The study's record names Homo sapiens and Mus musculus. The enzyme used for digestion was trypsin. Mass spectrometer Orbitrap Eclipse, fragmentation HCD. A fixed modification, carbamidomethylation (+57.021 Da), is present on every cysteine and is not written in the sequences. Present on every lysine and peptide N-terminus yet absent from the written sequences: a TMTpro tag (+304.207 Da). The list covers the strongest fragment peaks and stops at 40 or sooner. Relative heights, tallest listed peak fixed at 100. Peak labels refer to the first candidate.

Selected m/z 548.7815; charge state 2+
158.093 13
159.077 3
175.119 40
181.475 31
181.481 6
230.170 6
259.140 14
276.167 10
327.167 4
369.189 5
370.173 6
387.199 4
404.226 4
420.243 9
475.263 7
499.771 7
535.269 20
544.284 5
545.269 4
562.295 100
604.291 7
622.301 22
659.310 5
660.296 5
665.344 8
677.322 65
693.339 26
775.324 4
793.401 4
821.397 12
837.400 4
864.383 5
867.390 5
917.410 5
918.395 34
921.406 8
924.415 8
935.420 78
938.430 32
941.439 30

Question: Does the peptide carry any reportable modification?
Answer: The answer is no.

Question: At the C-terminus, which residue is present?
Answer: Arginine (R).

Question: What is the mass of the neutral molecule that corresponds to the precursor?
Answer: (m/z − 1.00728) × 2 = 1095.548 Da.

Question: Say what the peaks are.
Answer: y1-NH3 (158.093) | int SA (159.077) | y1 (175.119) | y2-NH3 (259.140) | y2 (276.167) | y3-NH3 (387.199) | y3 (404.226) | b1 (420.243) | y4 (475.263) | b2 (535.269) | y5-H2O (544.284) | y5-NH3 (545.269) | y5 (562.295) | b3-H2O (604.291) | b3 (622.301) | y6-H2O (659.310) | y6-NH3 (660.296) | a4 (665.344) | y6 (677.322) | b4 (693.339) | a5 (793.401) | b5 (821.397)

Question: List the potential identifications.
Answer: DDSAQTR
Match confidence: firm

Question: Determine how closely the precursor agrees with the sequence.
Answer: Referenced to the computed m/z of 548.7813, the error is +0.3 ppm.